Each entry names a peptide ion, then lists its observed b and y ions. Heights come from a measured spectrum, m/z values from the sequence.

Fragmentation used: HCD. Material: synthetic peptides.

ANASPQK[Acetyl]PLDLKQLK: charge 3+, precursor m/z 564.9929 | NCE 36
147.113 = 120 y1
186.087 = 699 b2
257.124 = 210 b3
260.197 = 80 y2
315.221 = 60 y5^2
344.156 = 30 b4
388.255 = 100 y3
477.803 = 100 y8^2
516.350 = 120 y4
562.856 = 130 y9^2
626.885 = 20 y10^2
629.434 = 230 y5
675.411 = 500 y11^2
718.927 = 60 y12^2
744.461 = 110 y6
857.545 = 60 y7
954.598 = 999 y8
1124.704 = 260 y9
1349.815 = 20 y11

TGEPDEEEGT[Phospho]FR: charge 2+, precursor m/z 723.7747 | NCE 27
159.076 = 180 b2
175.119 = 40 y1
288.119 = 240 b3
322.187 = 110 y2
500.199 = 10 b5
560.223 = 50 y4
580.219 = 999 y9^2
629.241 = 30 b6
644.740 = 20 y10^2
689.265 = 50 y5
758.284 = 20 b7
818.308 = 60 y6
887.326 = 30 b8
947.351 = 50 y7
1159.430 = 420 y9

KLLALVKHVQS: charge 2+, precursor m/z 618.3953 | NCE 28
106.050 = 53 y1
234.108 = 426 y2
242.186 = 333 b2
333.177 = 120 y3
355.270 = 293 b3
426.307 = 213 b4
470.236 = 413 y4
497.806 = 360 y9^2
501.845 = 360 b9^2
539.392 = 253 b5
554.348 = 213 y10^2
565.874 = 999 b10^2
598.331 = 360 y5
638.460 = 346 b6
697.399 = 426 y6
766.555 = 107 b7
810.483 = 400 y7
881.520 = 639 y8
903.614 = 107 b8
994.604 = 812 y9
1002.682 = 519 b9
1107.688 = 253 y10

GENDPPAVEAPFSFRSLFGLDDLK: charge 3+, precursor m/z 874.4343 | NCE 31
147.113 = 342 y1
187.071 = 395 b2
260.197 = 605 y2
301.114 = 158 b3
375.224 = 250 y3
416.141 = 250 b4
490.251 = 184 y4
513.194 = 66 b5
660.356 = 131 y6
699.375 = 39 y12^2
780.352 = 92 b8
807.425 = 131 y7
821.435 = 381 y14^2
856.954 = 302 y15^2
921.475 = 447 y16^2
971.009 = 302 y17^2
981.473 = 39 b18^2
1006.528 = 224 y18^2
1007.541 = 197 y9
1055.054 = 815 y19^2
1103.581 = 999 y20^2
1310.710 = 53 y11
1641.864 = 171 y14
1712.901 = 66 y15

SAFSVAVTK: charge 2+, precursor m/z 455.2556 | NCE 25
147.113 = 30 y1
159.076 = 569 b2
248.160 = 110 y2
306.145 = 90 b3
347.229 = 60 y3
376.221 = 529 y7^2
393.177 = 30 b4
411.740 = 20 y8^2
418.266 = 170 y4
517.334 = 250 y5
604.366 = 729 y6
751.435 = 999 y7
822.472 = 40 y8

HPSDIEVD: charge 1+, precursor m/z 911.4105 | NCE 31
235.119 = 999 b2
437.178 = 80 b4
550.262 = 70 b5
679.305 = 100 b6
774.352 = 110 y7
778.373 = 70 b7

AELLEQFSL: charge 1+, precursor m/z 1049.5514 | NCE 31
132.102 = 20 y1
201.087 = 450 b2
219.134 = 120 y2
314.171 = 999 b3
366.202 = 90 y3
427.255 = 260 b4
494.261 = 60 y4
556.298 = 250 b5
684.356 = 110 b6
831.425 = 110 b7

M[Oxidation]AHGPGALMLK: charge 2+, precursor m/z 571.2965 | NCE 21
147.113 = 210 y1
219.080 = 80 b2
260.197 = 110 y2
356.139 = 210 b3
391.237 = 50 y3
413.160 = 90 b4
441.702 = 80 b9^2
462.260 = 999 y9^2
498.244 = 30 b10^2
729.433 = 140 y7
751.356 = 50 b8
786.454 = 280 y8
882.396 = 170 b9
923.513 = 90 y9
995.480 = 190 b10

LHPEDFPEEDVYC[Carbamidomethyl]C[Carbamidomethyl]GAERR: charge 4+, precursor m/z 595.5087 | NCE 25
166.114 = 20 y2^2
175.119 = 10 y1
251.150 = 190 b2
296.640 = 10 b5^2
331.220 = 30 y2
357.820 = 30 y8^3
370.174 = 40 b6^2
374.680 = 20 y6^2
390.843 = 10 y9^3
418.701 = 110 b7^2
454.695 = 110 y7^2
477.246 = 20 b4
483.222 = 60 b8^2
536.227 = 490 y8^2
547.565 = 959 y13^3
547.743 = 40 b9^2
585.761 = 290 y9^2
592.273 = 260 b5
596.587 = 30 y14^3
605.257 = 40 b10^2
643.274 = 689 y10^2
707.796 = 869 y11^2
710.295 = 130 y17^3
739.341 = 999 b6
772.317 = 539 y12^2
820.843 = 390 y13^2
894.377 = 10 y14^2
951.891 = 20 y15^2
965.436 = 120 b8
1209.506 = 40 b10

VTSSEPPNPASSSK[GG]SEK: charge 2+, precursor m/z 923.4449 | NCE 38
201.123 = 180 b2
363.187 = 110 y3
517.759 = 110 y9^2
574.781 = 80 y10^2
605.325 = 110 y4
623.307 = 160 y11^2
671.833 = 819 y12^2
692.357 = 140 y5
779.389 = 170 y6
866.421 = 360 y7
937.458 = 120 y8
1034.511 = 999 y9
1148.554 = 190 y10
1245.607 = 290 y11
1342.660 = 629 y12

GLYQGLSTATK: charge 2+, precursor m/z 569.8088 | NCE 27
147.113 = 50 y1
171.113 = 180 b2
248.160 = 90 y2
319.198 = 60 y3
334.176 = 200 b3
403.224 = 80 y8^2
420.245 = 90 y4
462.235 = 60 b4
484.756 = 529 y9^2
507.277 = 240 y5
519.256 = 20 b5
541.298 = 10 y10^2
620.361 = 100 y6
632.340 = 10 b6
677.383 = 999 y7
805.441 = 370 y8
968.505 = 270 y9

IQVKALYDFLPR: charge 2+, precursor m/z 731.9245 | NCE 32
175.119 = 30 y1
242.150 = 999 b2
272.172 = 140 y2
341.218 = 210 b3
385.256 = 40 y3
469.313 = 30 b4
532.324 = 420 y4
540.350 = 130 b5
561.819 = 200 y9^2
611.353 = 130 y10^2
647.351 = 130 y5
653.434 = 50 b6
675.382 = 60 y11^2
810.414 = 310 y6
816.498 = 10 b7
923.499 = 380 y7
931.525 = 30 b8
994.536 = 769 y8
1122.631 = 450 y9
1221.699 = 390 y10

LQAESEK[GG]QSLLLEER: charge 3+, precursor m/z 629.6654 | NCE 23
175.119 = 20 y1
242.150 = 380 b2
304.162 = 50 y2
313.187 = 60 b3
433.204 = 120 y3
442.230 = 20 b4
514.754 = 50 b8^2
546.288 = 280 y4
558.270 = 80 b9^2
614.812 = 110 b10^2
658.304 = 30 b6
659.372 = 330 y5
671.354 = 70 b11^2
723.383 = 110 y11^2
772.456 = 100 y6
787.905 = 90 y12^2
823.423 = 999 y13^2
859.488 = 180 y7
887.453 = 60 y14^2
987.547 = 60 y8